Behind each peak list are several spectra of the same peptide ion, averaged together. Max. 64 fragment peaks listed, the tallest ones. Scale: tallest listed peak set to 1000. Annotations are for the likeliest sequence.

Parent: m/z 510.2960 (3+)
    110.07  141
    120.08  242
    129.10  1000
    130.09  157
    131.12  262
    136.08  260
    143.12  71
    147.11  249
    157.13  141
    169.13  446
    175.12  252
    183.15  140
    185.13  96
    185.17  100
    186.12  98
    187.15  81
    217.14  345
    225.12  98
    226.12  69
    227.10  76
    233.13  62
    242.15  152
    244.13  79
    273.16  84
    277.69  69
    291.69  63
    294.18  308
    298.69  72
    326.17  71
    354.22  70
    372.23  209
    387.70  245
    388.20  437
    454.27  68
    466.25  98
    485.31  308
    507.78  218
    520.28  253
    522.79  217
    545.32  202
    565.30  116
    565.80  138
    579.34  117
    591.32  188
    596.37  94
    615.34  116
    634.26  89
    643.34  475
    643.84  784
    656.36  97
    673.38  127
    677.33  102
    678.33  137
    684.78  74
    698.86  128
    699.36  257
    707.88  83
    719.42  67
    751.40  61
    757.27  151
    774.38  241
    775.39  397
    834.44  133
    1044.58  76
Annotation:
ion	m/z
y1	147.11
y2	294.18
y4	520.28
y5	591.32
y6	719.42
y7	834.44
y9	1044.58
y9^2	522.79
y10^2	579.34
b3	273.16
b4	372.23
b5	485.31
b6^2	291.69
y1-18	129.10
y1-17	130.09
b4-18	354.22
b11-17^2	545.32
internal PLD	326.17
internal PLDK	454.27
F immonium	120.08
Proposed sequence: SGKVIPLDKAPEFK 0.99
Chemical formula: C71H117N17O20
Theoretical neutral mass: 1527.8661 Da
Explained intensity: 34%
Bonds covered: 10 of 13
From protein: D-allose-binding periplasmic protein (alsB, P39265)
Position in protein: 289-302

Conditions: The sample analysed here came from Escherichia coli. MS2 fragmentation method: HCD.